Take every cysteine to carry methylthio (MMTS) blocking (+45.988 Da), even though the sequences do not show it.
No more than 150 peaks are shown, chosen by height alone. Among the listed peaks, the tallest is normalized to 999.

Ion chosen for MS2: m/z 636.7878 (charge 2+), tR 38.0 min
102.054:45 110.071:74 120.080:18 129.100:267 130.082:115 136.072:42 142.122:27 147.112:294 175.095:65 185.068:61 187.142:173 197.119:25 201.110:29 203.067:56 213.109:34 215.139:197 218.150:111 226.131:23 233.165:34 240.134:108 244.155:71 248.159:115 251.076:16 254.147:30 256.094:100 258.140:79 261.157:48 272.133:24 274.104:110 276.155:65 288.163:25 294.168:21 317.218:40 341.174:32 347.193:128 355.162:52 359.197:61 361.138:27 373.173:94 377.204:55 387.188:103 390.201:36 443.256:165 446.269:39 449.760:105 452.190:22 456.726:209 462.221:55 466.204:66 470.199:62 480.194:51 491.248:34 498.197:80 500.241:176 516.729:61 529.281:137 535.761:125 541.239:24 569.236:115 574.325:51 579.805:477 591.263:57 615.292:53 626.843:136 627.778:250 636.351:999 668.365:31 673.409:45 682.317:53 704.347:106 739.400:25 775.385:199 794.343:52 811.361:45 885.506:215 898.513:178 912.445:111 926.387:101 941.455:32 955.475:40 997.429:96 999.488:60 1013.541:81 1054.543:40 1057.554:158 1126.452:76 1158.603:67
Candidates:
* DSASHALEDAEK, probability 0.99
Modifications: none
Elemental formula: C51H81N15O23
Monoisotopic mass: 1271.5630 Da
Error: -1.5 ppm
From protein: Late embryogenesis abundant protein (HPBE_LOCUS12191, A0A3P8D4H1)
Organism: Heligmosomoides polygyrus
Measured neutral mass: 1271.561 Da
Order not shown by the fragments: D1-S2
Peak assignments:
102.054 → immonium E
110.071 → immonium H
147.112 → y1
203.067 → b2
256.094 → b3-H2O
274.104 → b3
276.155 → y2
347.193 → y3
361.138 → b4
456.726 → y8++
462.221 → y4
470.199 → a5
498.197 → b5
500.241 → y9++
535.761 → y10++
541.239 → a6
569.236 → b6
591.263 → y5
682.317 → b7
704.347 → y6
775.385 → y7
811.361 → b8
912.445 → y8
926.387 → b9
997.429 → b10

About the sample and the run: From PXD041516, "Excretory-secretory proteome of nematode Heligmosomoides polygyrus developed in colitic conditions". Sample source (organism): Heligmosomoides polygyrus bakeri. Experimental condition: material: excretory-secretory products; time: L4 stage (6 days post infection). The protease here was trypsin. Which instrument? LTQ Orbitrap Elite.